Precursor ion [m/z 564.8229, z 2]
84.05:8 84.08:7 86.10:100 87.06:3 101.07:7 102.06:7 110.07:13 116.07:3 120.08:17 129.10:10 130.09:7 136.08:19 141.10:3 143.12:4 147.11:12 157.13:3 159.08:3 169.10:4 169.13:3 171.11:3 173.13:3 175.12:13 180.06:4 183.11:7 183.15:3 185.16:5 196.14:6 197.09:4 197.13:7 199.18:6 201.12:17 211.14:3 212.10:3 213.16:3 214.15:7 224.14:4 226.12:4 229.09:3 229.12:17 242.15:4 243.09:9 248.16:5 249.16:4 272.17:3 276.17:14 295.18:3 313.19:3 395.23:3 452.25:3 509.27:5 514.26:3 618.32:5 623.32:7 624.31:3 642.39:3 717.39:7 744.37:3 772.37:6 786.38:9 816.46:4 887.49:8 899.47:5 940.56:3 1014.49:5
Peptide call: STGGALSLVAPR (0.55) / KPSVGSPSLTR (0.15) / other (0.30)
More than one sequence is compatible with the scan.
Neutral mass: 1127.631 Da
Ions assigned (best match): 86.10 -> imm L/I | 175.12 -> y1+ | 242.15 -> internal-GAL | 272.17 -> y2+ | 313.19 -> y6-NH3++ | 642.39 -> y6+ | 940.56 -> y10+

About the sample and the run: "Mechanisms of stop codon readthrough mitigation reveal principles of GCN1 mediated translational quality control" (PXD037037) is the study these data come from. Species listed for the study: Caenorhabditis elegans and Homo sapiens. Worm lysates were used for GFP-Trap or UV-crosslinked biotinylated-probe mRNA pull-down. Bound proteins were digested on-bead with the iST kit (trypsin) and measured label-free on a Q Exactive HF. Protease: trypsin. Acquisition details: instrument Q Exactive HF, fragmentation HCD.